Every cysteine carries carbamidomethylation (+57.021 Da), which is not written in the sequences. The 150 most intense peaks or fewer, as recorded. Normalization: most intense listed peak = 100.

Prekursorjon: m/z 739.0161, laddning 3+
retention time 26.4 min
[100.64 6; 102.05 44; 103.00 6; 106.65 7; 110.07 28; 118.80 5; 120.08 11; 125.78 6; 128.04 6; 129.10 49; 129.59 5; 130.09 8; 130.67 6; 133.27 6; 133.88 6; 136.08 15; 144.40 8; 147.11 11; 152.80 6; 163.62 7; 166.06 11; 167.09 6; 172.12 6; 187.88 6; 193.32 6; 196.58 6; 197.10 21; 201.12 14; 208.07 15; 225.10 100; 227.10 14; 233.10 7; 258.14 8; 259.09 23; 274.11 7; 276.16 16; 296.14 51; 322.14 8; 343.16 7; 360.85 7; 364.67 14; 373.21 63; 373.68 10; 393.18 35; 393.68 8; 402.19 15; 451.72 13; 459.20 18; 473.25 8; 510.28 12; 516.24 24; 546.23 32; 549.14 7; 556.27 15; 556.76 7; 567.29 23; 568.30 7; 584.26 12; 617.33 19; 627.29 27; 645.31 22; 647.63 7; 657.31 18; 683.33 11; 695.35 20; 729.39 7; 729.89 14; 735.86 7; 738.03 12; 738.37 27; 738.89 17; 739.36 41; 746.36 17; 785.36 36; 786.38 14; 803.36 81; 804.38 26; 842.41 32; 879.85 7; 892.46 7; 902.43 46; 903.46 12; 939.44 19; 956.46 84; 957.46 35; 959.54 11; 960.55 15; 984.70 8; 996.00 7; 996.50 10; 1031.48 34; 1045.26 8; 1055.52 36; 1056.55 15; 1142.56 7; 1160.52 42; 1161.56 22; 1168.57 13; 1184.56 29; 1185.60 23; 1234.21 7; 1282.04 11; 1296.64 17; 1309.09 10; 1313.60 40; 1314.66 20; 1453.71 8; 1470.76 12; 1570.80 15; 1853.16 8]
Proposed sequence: SHAYSVTGVEEVNFQGHPEK (99%)
Elemental formula: C97H143N27O33; Calculated monoisotopic mass: 2214.0342 Da; Intensity explained: 66%; Cleavages seen: 18 of 19; Source protein: Calpain-8 (CAPN8, A6NHC0); Protein positions: 261-280; Residues whose order the peaks leave open: S1-H2
Peak assignments: 102.05 is imm(E); 110.07 is imm(H); 120.08 is imm(F); 129.10 is y1-H2O; 130.09 is y1-NH3; 136.08 is imm(Y); 147.11 is y1; 197.10 is a2; 201.12 is internal VT; 225.10 is b2; 227.10 is internal PE; 258.14 is y2-H2O; 259.09 is internal EE; 276.16 is y2; 296.14 is b3; 322.14 is internal AYS; 343.16 is internal EVN; 364.67 is b7-H2O²⁺; 373.21 is y3; 373.68 is b7²⁺; 393.18 is b8-H2O²⁺; 393.68 is b8-H2O²⁺ 13C; 402.19 is b8²⁺; 451.72 is b9²⁺; 459.20 is b4; 510.28 is y4; 516.24 is b10²⁺; 546.23 is b5; 567.29 is y5; 627.29 is b6-H2O; 645.31 is b6; 657.31 is y11²⁺; 695.35 is y6; 746.36 is b7; 785.36 is b8-H2O; 803.36 is b8; 842.41 is y7; 902.43 is b9; 939.44 is y8-NH3; 956.46 is y8; 957.46 is y8 13C; 996.00 is y18²⁺; 996.50 is y18²⁺ 13C; 1031.48 is b10; 1055.52 is y9; 1160.52 is b11; 1184.56 is y10; 1313.60 is y11

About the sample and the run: Species: Homo sapiens. Enzyme used for proteolysis: trypsin. The spectra were recorded with HCD fragmentation.